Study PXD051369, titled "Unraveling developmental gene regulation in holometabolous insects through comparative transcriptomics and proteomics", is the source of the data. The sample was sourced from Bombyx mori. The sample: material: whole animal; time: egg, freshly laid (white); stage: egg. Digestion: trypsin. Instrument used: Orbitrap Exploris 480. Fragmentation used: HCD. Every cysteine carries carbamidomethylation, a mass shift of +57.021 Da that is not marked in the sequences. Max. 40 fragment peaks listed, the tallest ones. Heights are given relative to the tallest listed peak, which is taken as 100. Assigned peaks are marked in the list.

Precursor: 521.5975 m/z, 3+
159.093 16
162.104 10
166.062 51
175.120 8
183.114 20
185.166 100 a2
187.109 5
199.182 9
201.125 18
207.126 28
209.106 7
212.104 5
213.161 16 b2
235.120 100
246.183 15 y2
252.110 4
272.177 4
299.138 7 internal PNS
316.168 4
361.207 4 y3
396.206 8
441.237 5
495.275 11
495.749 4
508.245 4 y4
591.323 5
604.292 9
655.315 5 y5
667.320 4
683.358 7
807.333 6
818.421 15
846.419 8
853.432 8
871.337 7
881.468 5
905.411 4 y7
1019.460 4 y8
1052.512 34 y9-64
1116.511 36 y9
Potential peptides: {"LVPHPNSYFM[Oxidation]DVK": "confident"}
Modified residues: oxidation on M10; Elemental formula: C72H107N17O20S; Error: +6.9 ppm; Backbone bonds with an ion: 8 of 12; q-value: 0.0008; Organism: Bombyx mori; Neutral mass: 1561.771 Da; Order not fixed by the main ion series: L1-V2, P3-H4, S7-Y8, V12-K13